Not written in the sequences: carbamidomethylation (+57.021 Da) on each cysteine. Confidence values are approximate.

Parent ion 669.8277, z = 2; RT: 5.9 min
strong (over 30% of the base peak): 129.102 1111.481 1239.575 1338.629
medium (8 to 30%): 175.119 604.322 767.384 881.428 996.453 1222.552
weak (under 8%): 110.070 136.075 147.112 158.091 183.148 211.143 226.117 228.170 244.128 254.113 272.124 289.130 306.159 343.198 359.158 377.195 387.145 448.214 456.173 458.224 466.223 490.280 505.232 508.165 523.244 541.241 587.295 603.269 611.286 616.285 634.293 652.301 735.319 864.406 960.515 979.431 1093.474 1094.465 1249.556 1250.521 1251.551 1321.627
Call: VKDDNYNLAMR, probability 0.99
PTMs: none
Precursor mass error: +0.8 ppm
Matched intensity: 63%
Backbone bonds with an ion: 10 of 10
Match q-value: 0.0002
Precursor neutral mass: 1337.641 Da
Order not fixed by the main ion series: none
Annotated peaks: 136.075 (imm Y); 158.091 (y1-NH3); 175.119 (y1); 211.143 (b2-NH3); 228.170 (b2); 244.128 (int(KD)); 289.130 (y2-NH3); 306.159 (y2); 343.198 (b3); 359.158 (int(KDD)); 377.195 (y3); 458.224 (b4); 490.280 (y4); 508.165 (int(DDNY)); 587.295 (y5-NH3); 604.322 (y5); 611.286 (y10-H2O^2+); 767.384 (y6); 864.406 (y7-NH3); 881.428 (y7); 979.431 (y8-NH3); 996.453 (y8); 1093.474 (y9-H2O); 1111.481 (y9); 1222.552 (y10-NH3); 1239.575 (y10)

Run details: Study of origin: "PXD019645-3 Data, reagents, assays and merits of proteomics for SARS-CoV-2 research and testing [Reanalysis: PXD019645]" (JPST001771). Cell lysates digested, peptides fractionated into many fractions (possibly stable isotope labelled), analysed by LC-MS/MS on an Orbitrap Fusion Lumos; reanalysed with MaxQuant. Sample conditions: material: cells. The proteins had been digested by trypsin. MS instrument: Orbitrap Fusion Lumos.